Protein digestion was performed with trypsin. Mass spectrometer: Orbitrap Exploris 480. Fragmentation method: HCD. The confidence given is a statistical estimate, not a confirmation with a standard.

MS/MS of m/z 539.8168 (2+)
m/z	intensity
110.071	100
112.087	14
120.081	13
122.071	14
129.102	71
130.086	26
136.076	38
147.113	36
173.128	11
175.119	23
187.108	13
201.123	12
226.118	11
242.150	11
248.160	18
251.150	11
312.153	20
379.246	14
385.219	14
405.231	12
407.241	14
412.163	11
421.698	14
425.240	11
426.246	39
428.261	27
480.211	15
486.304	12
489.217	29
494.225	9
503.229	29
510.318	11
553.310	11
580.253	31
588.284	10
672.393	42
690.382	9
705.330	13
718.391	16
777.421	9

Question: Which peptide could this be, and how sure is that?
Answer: GVLHPDVITK, probability 99%

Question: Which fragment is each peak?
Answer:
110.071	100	imm H
112.087	14	n/a
120.081	13	n/a
122.071	14	n/a
129.102	71	a2
130.086	26	y1-17
136.076	38	n/a
147.113	36	y1
173.128	11	n/a
175.119	23	n/a
187.108	13	n/a
201.123	12	n/a
226.118	11	n/a
242.150	11	n/a
248.160	18	y2
251.150	11	n/a
312.153	20	int(PDV)
379.246	14	a4
385.219	14	n/a
405.231	12	y7^2
407.241	14	b4
412.163	11	n/a
421.698	14	n/a
425.240	11	int(PDVI)
426.246	39	n/a
428.261	27	n/a
480.211	15	n/a
486.304	12	n/a
489.217	29	n/a
494.225	9	n/a
503.229	29	n/a
510.318	11	n/a
553.310	11	n/a
580.253	31	n/a
588.284	10	n/a
672.393	42	y6
690.382	9	n/a
705.330	13	n/a
718.391	16	b7
777.421	9	n/a

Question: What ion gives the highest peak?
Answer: Identity of m/z 110.071: imm H - the immonium ion of histidine.

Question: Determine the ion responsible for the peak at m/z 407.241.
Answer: The identity of the m/z 407.241 peak is b4: the first 4 residues (GVLH), charge 1+.

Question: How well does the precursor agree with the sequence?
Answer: Using the theoretical m/z of 539.8164, one obtains an error of +0.7 ppm.

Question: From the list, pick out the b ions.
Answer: b4 and b7.